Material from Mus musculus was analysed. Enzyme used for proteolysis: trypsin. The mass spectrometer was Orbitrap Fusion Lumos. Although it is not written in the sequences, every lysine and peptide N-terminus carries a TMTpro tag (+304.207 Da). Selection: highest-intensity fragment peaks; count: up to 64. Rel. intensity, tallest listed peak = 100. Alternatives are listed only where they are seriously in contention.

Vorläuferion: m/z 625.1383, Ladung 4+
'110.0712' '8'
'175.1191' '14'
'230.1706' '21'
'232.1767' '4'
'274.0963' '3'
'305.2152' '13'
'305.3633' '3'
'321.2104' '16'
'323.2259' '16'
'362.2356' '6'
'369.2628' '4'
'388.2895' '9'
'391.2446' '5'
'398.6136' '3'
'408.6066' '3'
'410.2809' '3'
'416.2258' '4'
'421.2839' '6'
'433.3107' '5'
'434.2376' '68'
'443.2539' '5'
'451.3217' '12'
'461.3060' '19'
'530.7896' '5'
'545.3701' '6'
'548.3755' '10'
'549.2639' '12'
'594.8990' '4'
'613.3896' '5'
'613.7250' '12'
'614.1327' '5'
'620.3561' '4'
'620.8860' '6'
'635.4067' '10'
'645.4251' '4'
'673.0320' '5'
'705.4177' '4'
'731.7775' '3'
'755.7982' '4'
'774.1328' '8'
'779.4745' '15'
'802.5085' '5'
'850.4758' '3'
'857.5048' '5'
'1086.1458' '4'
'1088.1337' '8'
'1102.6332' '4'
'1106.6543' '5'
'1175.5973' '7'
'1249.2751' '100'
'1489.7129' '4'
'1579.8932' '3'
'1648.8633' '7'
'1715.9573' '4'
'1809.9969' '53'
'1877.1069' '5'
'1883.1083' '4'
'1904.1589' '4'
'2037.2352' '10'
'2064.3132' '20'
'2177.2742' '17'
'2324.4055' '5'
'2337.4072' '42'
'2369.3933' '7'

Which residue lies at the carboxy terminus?
Arginine, R.

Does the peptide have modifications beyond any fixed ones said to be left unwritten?
No reportable modification.

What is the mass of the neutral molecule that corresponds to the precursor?
Neutral mass: 2496.524 Da; formula: (m/z − 1.00728) × 4.

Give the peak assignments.
- y1 +R, 175.1191
- y4 +GTT, 434.2376
- y5 +D, 549.2639
- y13, 2037.2352
- b1 +G, 362.2356
- b2 +V, 461.3060
- b5²⁺ +PVK, 545.3701
- b6²⁺ +V, 594.8990
- b7²⁺ +T, 645.4251
- b11, 2064.3132
- y4-H2O, 416.2258
- a2, 433.3107
- prec-NH3⁴⁺, 620.8860
- prec²⁺, 1249.2751
- cleaved tag, 305.2152

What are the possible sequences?
GVPVKVTNIKDGTTR (prob. 99%)

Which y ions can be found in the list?
y1, y4, y5 and y13.

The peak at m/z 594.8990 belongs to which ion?
m/z 594.8990: b6²⁺, the first 6 residues (GVPVKV), charge 2+.

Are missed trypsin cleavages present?
The missed-cleavage count is 2, with no cut after K5 and K10.